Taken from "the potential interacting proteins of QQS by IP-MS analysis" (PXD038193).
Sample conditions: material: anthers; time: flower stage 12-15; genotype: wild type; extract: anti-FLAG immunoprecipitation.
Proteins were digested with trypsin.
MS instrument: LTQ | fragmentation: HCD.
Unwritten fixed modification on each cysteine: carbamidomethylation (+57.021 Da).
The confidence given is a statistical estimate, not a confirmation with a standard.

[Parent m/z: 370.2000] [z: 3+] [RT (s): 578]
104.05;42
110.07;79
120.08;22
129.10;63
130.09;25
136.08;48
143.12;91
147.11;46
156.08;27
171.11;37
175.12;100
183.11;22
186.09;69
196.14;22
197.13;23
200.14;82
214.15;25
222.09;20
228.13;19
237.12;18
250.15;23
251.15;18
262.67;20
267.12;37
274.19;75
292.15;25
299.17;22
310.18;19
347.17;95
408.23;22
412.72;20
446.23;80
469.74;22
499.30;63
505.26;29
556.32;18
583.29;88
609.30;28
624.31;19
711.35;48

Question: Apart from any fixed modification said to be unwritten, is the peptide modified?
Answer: No modifications to list.

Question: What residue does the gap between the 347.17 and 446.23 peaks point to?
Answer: Peak-to-peak difference 99.06; matches valine (V), residue mass 99.07.

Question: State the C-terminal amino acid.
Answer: Arginine (R).

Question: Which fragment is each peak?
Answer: 175.12 is y1+ +R; 347.17 is y3+ +GD; 446.23 is y4+ +V; 583.29 is y5+ +H; 292.15 is y5++; 711.35 is y6+ +Q; 412.72 is y7++ +L; 469.74 is y8++ +N; 505.26 is y9++ +A; 171.11 is b2+ +VA; 143.12 is a2+; 186.09 is int(AN); 200.14 is int(NL-CO); 228.13 is int(NL); 299.17 is int(ANL); 110.07 is H immonium

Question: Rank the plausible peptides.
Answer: VANLQHVGDR, probability 99%